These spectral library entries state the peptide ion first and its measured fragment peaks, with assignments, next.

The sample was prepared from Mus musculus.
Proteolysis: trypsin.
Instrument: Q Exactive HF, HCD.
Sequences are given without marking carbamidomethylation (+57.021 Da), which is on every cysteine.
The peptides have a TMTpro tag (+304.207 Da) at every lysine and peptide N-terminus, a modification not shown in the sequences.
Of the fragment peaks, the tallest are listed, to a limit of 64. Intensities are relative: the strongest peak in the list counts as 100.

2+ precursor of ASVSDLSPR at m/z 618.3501
139.087 7
140.082 9
158.093 13 = y_1-NH3
167.081 6
173.150 4
175.119 33 = y_1
212.140 7
230.170 21
233.180 9
236.140 5
245.125 4
248.194 9
255.145 40 = y_2-NH3
259.122 4
262.151 18
272.172 20 = y_2
305.215 28 = whole tag
322.241 12
323.225 9
342.177 4 = y_3-NH3
347.714 19
348.256 9 = a_1
359.204 6 = y_3
362.236 28
375.164 4
376.252 17 = b_1
388.288 10
390.210 4
390.303 7
391.194 5
418.298 13
433.273 4
442.278 6
445.273 5 = b_2-H2O
451.320 14
454.277 14 = y_4-H2O
463.284 10 = b_2
472.288 100 = y_4
531.383 9
534.357 5 = a_3
537.833 5
548.373 7
562.353 10 = b_3
576.274 7
649.384 4 = b_4
764.411 40 = b_5
770.454 10
818.400 5
860.446 5 = y_8
877.495 4 = b_6
899.496 4
1006.529 6
1051.563 4
1057.537 4
1058.531 5
1061.544 6
1062.553 9
1063.552 21
1074.558 10
1075.556 17
1078.567 22
1079.570 34
1080.574 52
1081.574 56
Match probability: 99%

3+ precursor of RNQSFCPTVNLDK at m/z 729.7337
120.081 10 = immonium F
171.113 10 = int PT-CO
181.097 13 = int PT-H2O
199.108 12 = int PT
200.139 9
230.170 31
232.177 7
233.180 16
305.214 35 = whole tag
323.225 7
341.128 6
381.731 9
388.288 23
395.728 9 = b_4++
406.262 8
412.218 9 = int PTVN
451.320 100 = y_1
455.265 14
461.317 7 = b_1
469.263 8 = b_5++
503.773 21
508.342 26
530.305 7
535.280 37
535.305 14
549.278 45 = b_6++
566.347 66 = y_2
597.804 12 = b_7++
623.368 7
626.315 21
634.331 28
639.323 33 = b_8-H2O++
648.328 35 = b_8++
679.431 27 = y_3
683.865 10
686.391 8 = b_3-NH3
688.856 7 = b_9-H2O++
697.862 12 = b_9++
754.883 20 = b_10++
773.423 11 = b_4-NH3
776.448 9 = y_4-NH3
793.474 37 = y_4
892.543 8 = y_5
909.523 19 = a_5
920.491 11 = b_5-NH3
937.518 10 = b_5
950.499 15
1006.539 24
1014.026 7
1069.554 25 = a_6
1080.522 11 = b_6-NH3
1090.645 7 = y_7
1097.551 12 = b_6
1267.654 9 = a_8
1295.647 7 = b_8
1297.698 7
1300.708 7
1301.710 7
1302.714 9
1366.721 14
1576.733 6
1582.748 7
1593.850 7
1736.871 7 = b_12
Match probability: 99%

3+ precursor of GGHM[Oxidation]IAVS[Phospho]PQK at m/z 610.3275
139.087 3
167.082 15
169.133 3
175.119 9
195.077 6
212.648 4
212.655 6
217.164 4
226.119 3 = int PQ
230.170 10
231.162 3
233.132 3
233.180 4
264.664 36
272.172 9
276.216 3
277.166 4
278.662 98 = b_3++
288.203 3
295.140 5
301.465 3
305.215 10 = whole tag
306.183 7
320.180 41
323.225 8
338.719 8 = y_3++
351.678 3
352.179 100 = b_4++
353.720 3
362.236 5 = b_1
362.725 11
373.230 8 = y_4-H3PO4++
376.722 4
388.288 11
394.724 16
408.721 21 = b_5++
412.241 8
419.257 24 = b_2
422.764 4 = y_5-H3PO4++
444.240 8 = b_6++
451.320 46 = y_1
487.263 3
496.286 4
505.294 3
528.321 11 = a_3
548.373 11
556.316 36 = b_3
561.368 3 = y_2-H2O
562.352 11 = y_2-NH3
579.379 13 = y_2
639.354 13 = b_4-CH4SO
645.427 6
676.432 17 = y_3
703.352 5 = b_4
742.478 14
745.453 10 = y_4-H3PO4
752.438 7 = b_5-CH4SO
755.438 4
773.448 11
816.435 3 = b_5
823.475 5 = b_6-CH4SO
837.478 3
844.521 10 = y_5-H3PO4
915.558 3 = y_6-H3PO4
Match probability: 99%